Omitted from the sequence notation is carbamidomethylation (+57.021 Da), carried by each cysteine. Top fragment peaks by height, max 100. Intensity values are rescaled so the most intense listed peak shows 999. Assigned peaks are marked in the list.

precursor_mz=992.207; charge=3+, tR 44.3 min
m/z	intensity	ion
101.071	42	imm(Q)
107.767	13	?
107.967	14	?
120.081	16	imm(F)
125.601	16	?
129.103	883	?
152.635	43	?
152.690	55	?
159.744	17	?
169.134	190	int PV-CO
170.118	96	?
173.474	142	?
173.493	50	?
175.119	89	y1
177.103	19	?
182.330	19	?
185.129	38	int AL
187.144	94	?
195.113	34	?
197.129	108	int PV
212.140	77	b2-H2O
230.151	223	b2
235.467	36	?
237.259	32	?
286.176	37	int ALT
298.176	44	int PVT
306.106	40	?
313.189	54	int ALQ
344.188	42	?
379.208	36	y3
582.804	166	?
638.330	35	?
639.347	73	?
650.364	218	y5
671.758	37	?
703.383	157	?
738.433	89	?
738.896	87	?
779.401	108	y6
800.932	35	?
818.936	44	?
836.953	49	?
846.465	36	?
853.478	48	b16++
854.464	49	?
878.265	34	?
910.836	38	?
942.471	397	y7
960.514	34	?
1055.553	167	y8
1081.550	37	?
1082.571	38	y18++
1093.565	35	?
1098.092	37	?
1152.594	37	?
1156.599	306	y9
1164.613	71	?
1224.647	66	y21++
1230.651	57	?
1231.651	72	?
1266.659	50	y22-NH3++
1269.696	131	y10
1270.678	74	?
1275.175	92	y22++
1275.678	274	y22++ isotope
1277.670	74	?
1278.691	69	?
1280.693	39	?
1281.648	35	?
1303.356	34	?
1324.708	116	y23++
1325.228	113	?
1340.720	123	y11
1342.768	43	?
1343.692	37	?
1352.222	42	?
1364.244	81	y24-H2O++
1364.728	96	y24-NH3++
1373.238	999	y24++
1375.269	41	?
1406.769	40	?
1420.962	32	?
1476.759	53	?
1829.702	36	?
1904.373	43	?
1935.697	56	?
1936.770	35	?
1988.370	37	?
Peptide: TKPVTGNLRPEEALQALTIYEGK(hib)FGR 90%
Calculated monoisotopic mass: 2973.5924 Da
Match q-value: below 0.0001
Protein: Cytoplasmic dynein 1 heavy chain 1 (Dync1h1, Q9JHU4)
Neutral mass: 2973.599 Da
Residues the ladder does not order: T1-K2, G6-L8, R9-Q15, G22-K23, F24-G25

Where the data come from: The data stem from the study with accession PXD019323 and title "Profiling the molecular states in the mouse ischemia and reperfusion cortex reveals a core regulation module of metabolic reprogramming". Sample source (organism): Mus musculus. Digestion enzyme: trypsin. How were the spectra acquired? On Q Exactive Plus, using HCD.